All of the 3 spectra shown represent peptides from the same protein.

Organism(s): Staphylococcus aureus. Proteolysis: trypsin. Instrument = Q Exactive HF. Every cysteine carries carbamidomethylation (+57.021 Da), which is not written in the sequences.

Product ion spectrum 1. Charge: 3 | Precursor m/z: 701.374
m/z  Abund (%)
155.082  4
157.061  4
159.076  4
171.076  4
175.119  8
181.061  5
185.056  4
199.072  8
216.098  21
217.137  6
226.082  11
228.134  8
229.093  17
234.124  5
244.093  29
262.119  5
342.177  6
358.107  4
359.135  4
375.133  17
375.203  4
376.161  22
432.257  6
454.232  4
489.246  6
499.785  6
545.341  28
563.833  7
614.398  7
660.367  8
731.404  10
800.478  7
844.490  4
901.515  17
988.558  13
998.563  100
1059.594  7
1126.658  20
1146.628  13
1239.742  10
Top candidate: NEMINNFIKPGLADLAVSR
Confidence: 99%
Explained peaks: 155.082 = internal-PG; 175.119 = y(1); 216.098 = a(2); 226.082 = b(2)-H2O; 228.134 = internal-IN; 229.093 = internal-NN; 234.124 = internal-NF-CO; 244.093 = b(2); 262.119 = internal-NF; 342.177 = internal-INN; 358.107 = b(3)-NH3; 375.133 = b(3); 375.203 = internal-NFI; 376.161 = internal-NNF; 432.257 = y(4); 454.232 = internal-PGLAD; 489.246 = internal-INNF; 499.785 = y(10)^2; 545.341 = y(5); 563.833 = y(11)^2; 660.367 = y(6); 731.404 = y(7); 844.490 = y(8); 901.515 = y(9); 998.563 = y(10); 1126.658 = y(11); 1239.742 = y(12)

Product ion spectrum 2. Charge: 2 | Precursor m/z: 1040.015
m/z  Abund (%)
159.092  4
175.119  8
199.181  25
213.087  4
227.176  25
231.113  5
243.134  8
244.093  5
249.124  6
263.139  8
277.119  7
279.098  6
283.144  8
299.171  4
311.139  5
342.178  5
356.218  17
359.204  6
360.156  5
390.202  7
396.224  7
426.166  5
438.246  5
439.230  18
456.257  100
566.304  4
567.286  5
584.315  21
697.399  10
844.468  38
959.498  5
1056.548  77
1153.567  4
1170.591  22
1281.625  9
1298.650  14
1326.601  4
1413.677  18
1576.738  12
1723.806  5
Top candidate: LLEFYDQNPDFIQPPSR
Confidence: 99%
Explained peaks: 175.119 = y(1); 199.181 = a(2); 213.087 = internal-PD; 227.176 = b(2); 243.134 = internal-LE; 244.093 = internal-DQ; 249.124 = internal-EF-CO; 277.119 = internal-EF; 279.098 = internal-YD; 283.144 = internal-FY-CO; 311.139 = internal-FY; 342.178 = y(3)-NH3; 356.218 = b(3); 359.204 = y(3); 360.156 = internal-PDF; 390.202 = internal-LEF; 426.166 = internal-FYD; 438.246 = y(4)-H2O; 439.230 = y(4)-NH3; 456.257 = y(4); 566.304 = y(5)-H2O; 567.286 = y(5)-NH3; 584.315 = y(5); 697.399 = y(6); 844.468 = y(7); 959.498 = y(8); 1056.548 = y(9); 1153.567 = y(10)-NH3; 1170.591 = y(10); 1281.625 = y(11)-NH3; 1298.650 = y(11); 1413.677 = y(12); 1576.738 = y(13); 1723.806 = y(14)

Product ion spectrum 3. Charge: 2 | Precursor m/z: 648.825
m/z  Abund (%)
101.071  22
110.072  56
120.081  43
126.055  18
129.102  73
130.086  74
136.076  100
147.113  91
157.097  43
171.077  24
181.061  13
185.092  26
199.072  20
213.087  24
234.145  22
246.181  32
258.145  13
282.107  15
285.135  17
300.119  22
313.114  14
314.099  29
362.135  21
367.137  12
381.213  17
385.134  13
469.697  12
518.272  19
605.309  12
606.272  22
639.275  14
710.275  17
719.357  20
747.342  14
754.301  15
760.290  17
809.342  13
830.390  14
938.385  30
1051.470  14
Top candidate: SPDSGHEVELVK
Confidence: 99%
Explained peaks: 110.072 = immonium H; 129.102 = y(1)-H2O; 130.086 = y(1)-NH3; 147.113 = y(1); 157.097 = a(2); 185.092 = b(2); 213.087 = internal-PD; 246.181 = y(2); 282.107 = b(3)-H2O; 300.119 = b(3); 469.697 = b(9)^2; 605.309 = y(11)^2; 710.275 = b(7); 809.342 = b(8); 938.385 = b(9); 1051.470 = b(10)

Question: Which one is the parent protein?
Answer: Methionine--tRNA ligase (metG, P67578).

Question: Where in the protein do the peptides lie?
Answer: SPDSGHEVELVK (155-166), LLEFYDQNPDFIQPPSR (181-197), NEMINNFIKPGLADLAVSR (199-217).

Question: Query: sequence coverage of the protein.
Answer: A total of 48 of 657 residues (7%).